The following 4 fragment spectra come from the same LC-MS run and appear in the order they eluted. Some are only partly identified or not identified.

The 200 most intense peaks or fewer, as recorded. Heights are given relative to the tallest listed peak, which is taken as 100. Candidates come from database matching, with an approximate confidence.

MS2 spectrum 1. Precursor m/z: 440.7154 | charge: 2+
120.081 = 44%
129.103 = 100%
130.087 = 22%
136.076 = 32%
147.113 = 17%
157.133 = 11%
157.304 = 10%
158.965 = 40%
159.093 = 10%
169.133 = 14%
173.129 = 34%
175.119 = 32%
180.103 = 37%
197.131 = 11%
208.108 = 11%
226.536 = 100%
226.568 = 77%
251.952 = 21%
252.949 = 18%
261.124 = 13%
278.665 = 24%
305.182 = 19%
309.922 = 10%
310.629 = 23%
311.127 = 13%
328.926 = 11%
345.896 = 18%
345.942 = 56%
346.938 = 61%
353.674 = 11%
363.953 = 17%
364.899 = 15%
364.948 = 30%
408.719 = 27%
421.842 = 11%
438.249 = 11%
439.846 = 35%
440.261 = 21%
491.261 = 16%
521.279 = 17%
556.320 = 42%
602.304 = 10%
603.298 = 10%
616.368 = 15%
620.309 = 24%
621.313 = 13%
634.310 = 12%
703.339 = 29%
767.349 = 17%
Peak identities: y1-H2O 129.103; y1-NH3 130.087; y1 147.113; immonium W 159.093; b2 261.124; y3 305.182; precursor-CH4SO++ 408.719; y4 491.261; y5-H2O 602.304; y5 620.309; y5 M+1 621.313; y6-CH4SO 703.339; y6 767.349
Interpretation: LM(+15.99)EWGTK (90%)
Calculated monoisotopic mass: 879.4160 Da
Error: +0.2 ppm
Intensity explained: 25%
Backbone bonds with an ion: 5 of 6
Residues the ladder does not order: G5-T6

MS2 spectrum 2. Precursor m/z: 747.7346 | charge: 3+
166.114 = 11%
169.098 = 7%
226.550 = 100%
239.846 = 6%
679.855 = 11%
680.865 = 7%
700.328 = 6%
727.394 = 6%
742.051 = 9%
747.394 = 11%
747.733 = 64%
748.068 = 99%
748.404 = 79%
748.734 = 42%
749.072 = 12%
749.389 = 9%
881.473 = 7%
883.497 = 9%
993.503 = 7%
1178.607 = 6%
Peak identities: y2++ 166.114; y11++ 679.855; y6-NH3 727.394; precursor-NH3+++ 742.051; precursor+++ 747.733; precursor+++ M+1 748.068; precursor+++ M+2 748.404; precursor+++ M+3 748.734; b13++ 749.389; b8 883.497; y17++ 993.503
Interpretation: VRVSVLNDC(+57.02)LNNIVNAERR (60%); alternatively another sequence or form (40%)

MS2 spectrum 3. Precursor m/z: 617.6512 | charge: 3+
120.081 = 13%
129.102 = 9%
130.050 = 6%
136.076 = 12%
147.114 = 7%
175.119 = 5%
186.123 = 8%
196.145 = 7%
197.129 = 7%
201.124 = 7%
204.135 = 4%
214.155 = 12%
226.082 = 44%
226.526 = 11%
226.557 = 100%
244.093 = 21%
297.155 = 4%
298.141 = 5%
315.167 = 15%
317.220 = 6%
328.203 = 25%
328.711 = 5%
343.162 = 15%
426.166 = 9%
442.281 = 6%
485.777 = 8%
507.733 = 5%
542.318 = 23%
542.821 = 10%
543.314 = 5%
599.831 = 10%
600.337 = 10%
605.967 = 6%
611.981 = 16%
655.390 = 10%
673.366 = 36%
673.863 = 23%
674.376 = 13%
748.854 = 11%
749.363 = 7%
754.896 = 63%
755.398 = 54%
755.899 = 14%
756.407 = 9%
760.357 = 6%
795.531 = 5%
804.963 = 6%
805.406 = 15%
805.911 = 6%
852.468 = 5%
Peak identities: immonium F 120.081; b1 130.050; immonium Y 136.076; y1 175.119; internal TV 201.124; b2-H2O 226.082; b2 244.093; a3 315.167; y6++ 328.203; b3 343.162; internal YFD 426.166; y4 442.281; y9++ 485.777; y10++ 542.318; y10++ M+1 542.821; y11++ 599.831; y11++ M+1 600.337; precursor-NH3+++ 611.981; y12++ 673.366; y12++ M+1 673.863; y13++ 754.896; y13++ M+1 755.398; y13++ M+2 755.899; y13++ M+3 756.407; y8-NH3 852.468
Interpretation: (+42.01)-SNVYFDITVDGRPLGR (99%)
Calculated monoisotopic mass: 1849.9323 Da
Error: -0.3 ppm
Intensity explained: 62%
Backbone bonds with an ion: 10 of 15
Residues the ladder does not order: T8-D10, G11-R12, P13-G15

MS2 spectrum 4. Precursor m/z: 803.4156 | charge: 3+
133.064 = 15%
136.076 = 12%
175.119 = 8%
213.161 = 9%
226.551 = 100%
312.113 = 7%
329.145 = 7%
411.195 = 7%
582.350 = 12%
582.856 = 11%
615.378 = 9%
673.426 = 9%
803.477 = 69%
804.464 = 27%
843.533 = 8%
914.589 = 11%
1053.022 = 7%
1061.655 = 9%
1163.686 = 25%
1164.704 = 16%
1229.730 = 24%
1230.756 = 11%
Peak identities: immonium Y 136.076; b3-NH3 312.113; b3 329.145; b4-NH3 411.195; y12++ 615.378; y6 673.426; y8 843.533; y9 914.589; y10 1061.655; y12 1229.730
Interpretation: QAEVVMENYDPAFAGLVASLRK (90%)
Calculated monoisotopic mass: 2407.2206 Da
Error: +1.8 ppm
Intensity explained: 25%
Backbone bonds with an ion: 6 of 21
Residues the ladder does not order: Q1-E3, V4-D10, P11-A12, G15-L16, V17-K22

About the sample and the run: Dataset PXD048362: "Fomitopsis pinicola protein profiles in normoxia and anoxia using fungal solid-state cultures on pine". This sample is of Fomitopsis pinicola origin. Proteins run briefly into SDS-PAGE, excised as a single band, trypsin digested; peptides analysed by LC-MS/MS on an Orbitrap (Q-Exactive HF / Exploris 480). Enzymatic digestion was performed using trypsin. Source instrument: Orbitrap Exploris 480.